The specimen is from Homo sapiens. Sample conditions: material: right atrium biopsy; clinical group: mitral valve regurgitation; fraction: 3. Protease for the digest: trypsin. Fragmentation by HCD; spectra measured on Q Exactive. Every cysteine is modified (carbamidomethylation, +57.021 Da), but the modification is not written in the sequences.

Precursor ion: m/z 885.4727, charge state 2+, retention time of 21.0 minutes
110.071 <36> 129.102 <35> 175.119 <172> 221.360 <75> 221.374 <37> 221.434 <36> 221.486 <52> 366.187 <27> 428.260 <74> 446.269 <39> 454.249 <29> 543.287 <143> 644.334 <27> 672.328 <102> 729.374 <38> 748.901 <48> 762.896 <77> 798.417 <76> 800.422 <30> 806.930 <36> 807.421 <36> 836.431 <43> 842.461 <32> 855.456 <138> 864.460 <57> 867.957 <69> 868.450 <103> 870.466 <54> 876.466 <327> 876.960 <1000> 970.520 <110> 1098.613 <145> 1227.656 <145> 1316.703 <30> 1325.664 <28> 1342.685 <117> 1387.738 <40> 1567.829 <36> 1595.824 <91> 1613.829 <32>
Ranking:
1. ASLRDEKGALFQAHAR 0.99
Elemental formula: C76H124N26O23
Calculated monoisotopic mass: 1768.9333 Da
Precursor mass error: -1.4 ppm
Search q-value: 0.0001
Order not fixed by the main ion series: A1-R4, G8-A9, F11-Q12
Marked peaks:
ion	m/z
y1 +R	175.119
y4 +AHA	454.249
y6 +FQ	729.374
y7 +L	842.461
y9 +GA	970.520
y10 +K	1098.613
y11 +E	1227.656
y12 +D	1342.685
b4	428.260
b5 +D	543.287
b6 +E	672.328
b7 +K	800.422
b12	1316.703
b13 +A	1387.738
b14++ +H	762.896
b15 +A	1595.824
b15++	798.417
y3-NH3	366.187
y12-NH3	1325.664
a6	644.334
a15	1567.829
parent-H2O++	876.466
parent-NH3++	876.960
immonium H	110.071